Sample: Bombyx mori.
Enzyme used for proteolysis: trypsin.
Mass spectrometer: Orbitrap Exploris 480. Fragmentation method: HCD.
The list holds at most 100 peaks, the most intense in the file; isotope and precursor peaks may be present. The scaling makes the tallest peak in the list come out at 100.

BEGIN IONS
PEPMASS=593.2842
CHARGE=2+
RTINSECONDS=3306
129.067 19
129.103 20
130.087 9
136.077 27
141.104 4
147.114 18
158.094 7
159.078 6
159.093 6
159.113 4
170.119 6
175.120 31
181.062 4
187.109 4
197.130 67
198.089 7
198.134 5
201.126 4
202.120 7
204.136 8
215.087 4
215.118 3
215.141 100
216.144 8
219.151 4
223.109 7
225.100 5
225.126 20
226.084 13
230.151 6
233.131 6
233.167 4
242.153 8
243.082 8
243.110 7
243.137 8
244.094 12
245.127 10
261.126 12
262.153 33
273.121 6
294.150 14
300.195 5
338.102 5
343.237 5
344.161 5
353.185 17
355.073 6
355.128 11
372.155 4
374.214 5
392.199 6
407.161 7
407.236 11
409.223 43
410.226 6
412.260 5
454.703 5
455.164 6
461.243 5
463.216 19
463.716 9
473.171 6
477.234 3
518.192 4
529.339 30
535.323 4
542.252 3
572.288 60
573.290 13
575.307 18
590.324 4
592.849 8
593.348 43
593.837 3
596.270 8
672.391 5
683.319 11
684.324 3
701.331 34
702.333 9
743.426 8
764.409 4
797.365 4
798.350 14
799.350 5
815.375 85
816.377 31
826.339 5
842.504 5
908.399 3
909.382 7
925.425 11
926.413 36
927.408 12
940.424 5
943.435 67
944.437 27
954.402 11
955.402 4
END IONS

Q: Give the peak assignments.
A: 175.120 -> y1 +R; 262.153 -> y2 +S; 409.223 -> y3 +F; 572.288 -> y4 +Y; 701.331 -> y5 +E; 815.375 -> y6 +N; 943.435 -> y7 +Q; 243.137 -> b2 +EI; 158.094 -> y1-NH3; 245.127 -> y2-NH3; 392.199 -> y3-NH3; 683.319 -> y5-H2O; 797.365 -> y6-H2O; 798.350 -> y6-NH3; 925.425 -> y7-H2O; 926.413 -> y7-NH3; 463.216 -> y7-H2O 2+; 225.126 -> b2-H2O; 353.185 -> b3-H2O; 596.270 -> b5-H2O; 215.141 -> a2; 226.084 -> int NE-H2O; 242.153 -> int IQ; 243.110 -> int QN; 244.094 -> int NE; 372.155 -> int QNE; 407.161 -> int NEY; 136.077 -> immonium Y; 216.144 -> a2 M+1; 410.226 -> y3 M+1; 463.716 -> y7-H2O 2+ M+1; 573.290 -> y4 M+1; 684.324 -> y5-H2O M+1; 702.333 -> y5 M+1; 799.350 -> y6-NH3 M+1; 816.377 -> y6 M+1; 927.408 -> y7-NH3 M+1; 944.437 -> y7 M+1

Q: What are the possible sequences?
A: EIQNEYFSR [almost certain]

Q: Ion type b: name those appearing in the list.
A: b2.

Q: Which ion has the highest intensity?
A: The annotation at m/z 215.141 is a2, which stands for the first 2 residues (EI), charge 1+, minus CO.